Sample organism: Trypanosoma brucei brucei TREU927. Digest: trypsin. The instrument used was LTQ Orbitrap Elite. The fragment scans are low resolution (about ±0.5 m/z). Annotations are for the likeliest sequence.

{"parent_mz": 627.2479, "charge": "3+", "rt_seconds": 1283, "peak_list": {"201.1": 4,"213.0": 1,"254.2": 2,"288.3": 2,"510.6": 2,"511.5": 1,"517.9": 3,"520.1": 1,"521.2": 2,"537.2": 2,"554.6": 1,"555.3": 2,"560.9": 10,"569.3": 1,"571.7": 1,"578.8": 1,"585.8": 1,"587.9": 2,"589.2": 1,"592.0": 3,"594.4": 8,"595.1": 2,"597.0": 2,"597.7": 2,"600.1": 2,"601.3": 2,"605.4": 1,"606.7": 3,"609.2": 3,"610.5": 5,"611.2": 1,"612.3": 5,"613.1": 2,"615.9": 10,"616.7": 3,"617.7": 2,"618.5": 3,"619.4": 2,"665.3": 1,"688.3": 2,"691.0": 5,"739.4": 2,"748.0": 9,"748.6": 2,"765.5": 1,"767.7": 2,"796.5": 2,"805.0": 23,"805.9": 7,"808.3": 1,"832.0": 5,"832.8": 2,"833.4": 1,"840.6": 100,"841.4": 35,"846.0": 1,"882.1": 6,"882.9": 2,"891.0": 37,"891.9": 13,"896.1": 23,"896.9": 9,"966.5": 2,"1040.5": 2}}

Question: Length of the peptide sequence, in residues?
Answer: 14 residues.

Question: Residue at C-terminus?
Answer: It is lysine (K).

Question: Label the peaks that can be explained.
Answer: 517.9 [y7²⁺] | 691.0 [y9²⁺] | 748.0 [y10²⁺] | 805.0 [y11²⁺] | 840.6 [y12²⁺] | 560.9 [y12³⁺] | 891.0 [y13²⁺] | 594.4 [y13³⁺] | 201.1 [b2] | 254.2 [b3-H2O]

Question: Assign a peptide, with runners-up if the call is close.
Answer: VTANNC[+57.0215]WWC[+57.0215]HDC[+57.0215]EK
Estimated probability: 99%
Other contenders: none close

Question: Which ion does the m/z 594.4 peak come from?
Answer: The peak at m/z 594.4 belongs to y13³⁺, i.e. the last 13 residues (TANNCWWCHDCEK), charge 3+.

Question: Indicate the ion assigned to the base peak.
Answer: The ion y12²⁺ accounts for m/z 840.6: the last 12 residues (ANNCWWCHDCEK), charge 2+.

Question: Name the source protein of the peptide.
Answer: REH2-associated factor 1 (H2F1, Q585P3), residues 370 to 383.

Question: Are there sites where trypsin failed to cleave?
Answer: None present.